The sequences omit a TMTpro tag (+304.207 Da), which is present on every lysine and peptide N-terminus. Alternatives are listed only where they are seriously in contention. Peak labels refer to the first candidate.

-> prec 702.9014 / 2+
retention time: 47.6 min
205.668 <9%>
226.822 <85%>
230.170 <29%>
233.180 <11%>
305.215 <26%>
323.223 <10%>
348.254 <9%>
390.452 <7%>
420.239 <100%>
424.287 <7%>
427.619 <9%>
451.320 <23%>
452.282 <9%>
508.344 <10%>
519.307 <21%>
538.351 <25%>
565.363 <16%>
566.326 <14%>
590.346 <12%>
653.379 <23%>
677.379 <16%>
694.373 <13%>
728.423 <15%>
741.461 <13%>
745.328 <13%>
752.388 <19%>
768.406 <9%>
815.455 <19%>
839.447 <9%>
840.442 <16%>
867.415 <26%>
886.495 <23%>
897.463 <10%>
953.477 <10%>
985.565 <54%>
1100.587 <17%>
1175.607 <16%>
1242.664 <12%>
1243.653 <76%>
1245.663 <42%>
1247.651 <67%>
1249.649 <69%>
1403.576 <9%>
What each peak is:
tag ion: 305.215
b1: 420.239
y1: 451.320
y2: 508.344
b2: 519.307
y3: 565.363
b3: 590.346
b4: 677.379
y4: 728.423
y5: 815.455
b5: 840.442
y6: 886.495
b6: 897.463
y7: 985.565
Top hit: N[+0.9840]VASYGGK - 99%
Formula: C50[13C]14H103N11[15N]4O19 | Mass error: -1.7 ppm | Share of listed intensity explained: 35% | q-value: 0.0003 | Protein match: Outer membrane protein beta-barrel domain-containing protein (Bd3340, Q6MI35) | Organism: Bdellovibrio bacteriovorus | Residues whose order the peaks leave open: none

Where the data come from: For digestion, trypsin was used. The spectra were recorded on Orbitrap Fusion Lumos.